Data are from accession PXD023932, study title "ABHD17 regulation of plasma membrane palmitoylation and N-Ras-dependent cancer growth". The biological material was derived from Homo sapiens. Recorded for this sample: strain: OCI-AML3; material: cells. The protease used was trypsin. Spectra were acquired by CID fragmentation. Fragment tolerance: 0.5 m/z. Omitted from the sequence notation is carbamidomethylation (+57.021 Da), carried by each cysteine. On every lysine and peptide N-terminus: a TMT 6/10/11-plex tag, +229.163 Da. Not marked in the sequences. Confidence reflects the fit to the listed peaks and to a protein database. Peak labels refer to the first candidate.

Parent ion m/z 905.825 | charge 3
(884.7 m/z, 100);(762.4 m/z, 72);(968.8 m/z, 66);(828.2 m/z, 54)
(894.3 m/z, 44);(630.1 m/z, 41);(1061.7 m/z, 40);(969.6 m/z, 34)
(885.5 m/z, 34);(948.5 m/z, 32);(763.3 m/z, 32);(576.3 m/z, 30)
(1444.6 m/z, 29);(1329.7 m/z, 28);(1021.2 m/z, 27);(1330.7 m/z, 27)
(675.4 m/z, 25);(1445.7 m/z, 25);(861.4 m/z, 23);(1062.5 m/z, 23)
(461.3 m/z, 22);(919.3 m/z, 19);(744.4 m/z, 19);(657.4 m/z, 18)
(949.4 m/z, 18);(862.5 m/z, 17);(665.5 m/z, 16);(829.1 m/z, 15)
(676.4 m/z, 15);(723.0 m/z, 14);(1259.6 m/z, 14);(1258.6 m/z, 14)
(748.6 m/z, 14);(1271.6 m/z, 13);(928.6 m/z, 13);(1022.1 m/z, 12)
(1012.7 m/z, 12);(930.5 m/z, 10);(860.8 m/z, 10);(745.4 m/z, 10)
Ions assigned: 461.3: y4, 576.3: y5, 630.1: b9++, 657.4: b4, 665.5: b10++, 675.4: y6, 676.4: y6 13C, 723.0: b11++, 744.4: b5 or y7-H2O, 762.4: y7, 763.3: y7 13C, 828.2: b13++, 861.4: y8, 884.7: b14++, 930.5: y9-H2O, 948.5: y9, 949.4: y9 13C, 968.8: b16-H2O++, 1021.2: b17++ or y19-H2O++, 1061.7: b18-H2O++ or y10, 1258.6: b9, 1271.6: y12, 1329.7: b10, 1330.7: b10 13C, 1444.6: b11, 1445.7: b11 13C
Matches:
1) LNVTSTWNLAS(+27.99)PLLSVSVDGTQR (90%)
Monoisotopic mass: 2714.4442 Da | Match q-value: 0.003 | Taxon: Homo sapiens | Measured neutral mass: 2714.453 Da | Order taken from the database: L1-T4, S5-L9, P12-L13, G20-R23